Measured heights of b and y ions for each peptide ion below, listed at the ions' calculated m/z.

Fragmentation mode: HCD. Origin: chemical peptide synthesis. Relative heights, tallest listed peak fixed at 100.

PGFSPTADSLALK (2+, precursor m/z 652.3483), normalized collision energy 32
Ion at 147.113, int. 15 <y1>
Ion at 155.081, int. 63 <b2>
Ion at 260.197, int. 11 <y2>
Ion at 302.150, int. 33 <b3>
Ion at 331.234, int. 10 <y3>
Ion at 389.182, int. 27 <b4>
Ion at 444.318, int. 4 <y4>
Ion at 458.261, int. 18 <y9++>
Ion at 501.777, int. 3 <y10++>
Ion at 531.350, int. 15 <y5>
Ion at 646.377, int. 9 <y6>
Ion at 717.414, int. 12 <y7>
Ion at 818.462, int. 11 <y8>
Ion at 860.378, int. 2 <b9>
Ion at 915.515, int. 100 <y9>
Ion at 973.463, int. 3 <b10>
Ion at 1002.547, int. 45 <y10>
Ion at 1044.500, int. 6 <b11>
Ion at 1149.615, int. 18 <y11>
Ion at 1206.636, int. 38 <y12>

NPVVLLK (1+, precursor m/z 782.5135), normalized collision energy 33
Ion at 147.113, int. 7 <y1>
Ion at 212.103, int. 24 <b2>
Ion at 260.197, int. 8 <y2>
Ion at 311.171, int. 82 <b3>
Ion at 373.281, int. 24 <y3>
Ion at 410.240, int. 100 <b4>
Ion at 472.349, int. 30 <y4>
Ion at 523.324, int. 66 <b5>
Ion at 571.418, int. 3 <y5>
Ion at 636.408, int. 17 <b6>
Ion at 668.471, int. 11 <y6>

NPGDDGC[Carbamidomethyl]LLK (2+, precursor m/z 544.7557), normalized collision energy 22
Ion at 147.113, int. 9 <y1>
Ion at 212.103, int. 11 <b2>
Ion at 260.197, int. 5 <y2>
Ion at 373.281, int. 2 <y3>
Ion at 384.151, int. 2 <b4>
Ion at 439.208, int. 2 <y8++>
Ion at 487.734, int. 100 <y9++>
Ion at 499.178, int. 1 <b5>
Ion at 590.333, int. 10 <y5>
Ion at 705.360, int. 6 <y6>
Ion at 820.387, int. 8 <y7>
Ion at 829.315, int. 2 <b8>
Ion at 877.408, int. 21 <y8>
Ion at 942.399, int. 3 <b9>
Ion at 974.461, int. 2 <y9>

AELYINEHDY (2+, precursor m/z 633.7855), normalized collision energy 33
Ion at 182.081, int. 2 <y1>
Ion at 201.087, int. 100 <b2>
Ion at 297.108, int. 2 <y2>
Ion at 314.171, int. 33 <b3>
Ion at 434.167, int. 40 <y3>
Ion at 477.234, int. 3 <b4>
Ion at 563.210, int. 7 <y4>
Ion at 677.253, int. 22 <y5>
Ion at 790.337, int. 27 <y6>
Ion at 953.400, int. 23 <y7>
Ion at 1066.484, int. 11 <y8>

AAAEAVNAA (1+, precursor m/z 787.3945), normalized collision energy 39
Ion at 143.081, int. 35 <b2>
Ion at 161.092, int. 4 <y2>
Ion at 214.119, int. 63 <b3>
Ion at 275.135, int. 9 <y3>
Ion at 343.161, int. 100 <b4>
Ion at 374.203, int. 4 <y4>
Ion at 414.198, int. 82 <b5>
Ion at 513.267, int. 22 <b6>
Ion at 627.310, int. 7 <b7>
Ion at 698.347, int. 13 <b8>

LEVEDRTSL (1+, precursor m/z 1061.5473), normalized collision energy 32
Ion at 243.134, int. 16 <b2>
Ion at 342.202, int. 7 <b3>
Ion at 471.245, int. 6 <b4>
Ion at 476.283, int. 67 <y4>
Ion at 591.310, int. 46 <y5>
Ion at 742.373, int. 25 <b6>
Ion at 819.421, int. 49 <y7>
Ion at 843.421, int. 7 <b7>
Ion at 930.453, int. 9 <b8>
Ion at 948.463, int. 100 <y8>

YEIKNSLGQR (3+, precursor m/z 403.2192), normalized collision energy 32
Ion at 175.119, int. 22 <y1>
Ion at 293.113, int. 21 <b2>
Ion at 303.178, int. 6 <y2>
Ion at 360.199, int. 100 <y3>
Ion at 401.730, int. 25 <y7++>
Ion at 406.197, int. 2 <b3>
Ion at 458.272, int. 5 <y8++>
Ion at 473.283, int. 18 <y4>
Ion at 522.793, int. 2 <y9++>
Ion at 560.315, int. 29 <y5>
Ion at 648.335, int. 2 <b5>
Ion at 674.358, int. 59 <y6>
Ion at 735.367, int. 4 <b6>
Ion at 802.453, int. 13 <y7>

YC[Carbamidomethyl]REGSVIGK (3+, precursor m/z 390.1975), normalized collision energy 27
Ion at 147.113, int. 13 <y1>
Ion at 159.113, int. 4 <y3++>
Ion at 204.134, int. 46 <y2>
Ion at 208.647, int. 2 <y4++>
Ion at 240.605, int. 2 <b3++>
Ion at 305.126, int. 2 <b4++>
Ion at 317.218, int. 27 <y3>
Ion at 324.101, int. 2 <b2>
Ion at 377.153, int. 2 <b6++>
Ion at 416.287, int. 7 <y4>
Ion at 423.246, int. 18 <y8++>
Ion at 426.687, int. 1 <b7++>
Ion at 480.202, int. 1 <b3>
Ion at 503.261, int. 100 <y9++>
Ion at 560.340, int. 3 <y6>
Ion at 666.266, int. 2 <b5>
Ion at 753.298, int. 8 <b6>
Ion at 852.367, int. 8 <b7>

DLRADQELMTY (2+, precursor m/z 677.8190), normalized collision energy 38
Ion at 182.081, int. 54 <y1>
Ion at 229.118, int. 4 <b2>
Ion at 283.129, int. 47 <y2>
Ion at 350.175, int. 2 <b6++>
Ion at 385.219, int. 7 <b3>
Ion at 414.696, int. 3 <b7++>
Ion at 456.257, int. 9 <b4>
Ion at 471.238, int. 1 <b8++>
Ion at 571.283, int. 36 <b5>
Ion at 699.342, int. 20 <b6>
Ion at 828.385, int. 100 <b7>
Ion at 941.469, int. 52 <b8>
Ion at 1072.509, int. 21 <b9>
Ion at 1173.557, int. 2 <b10>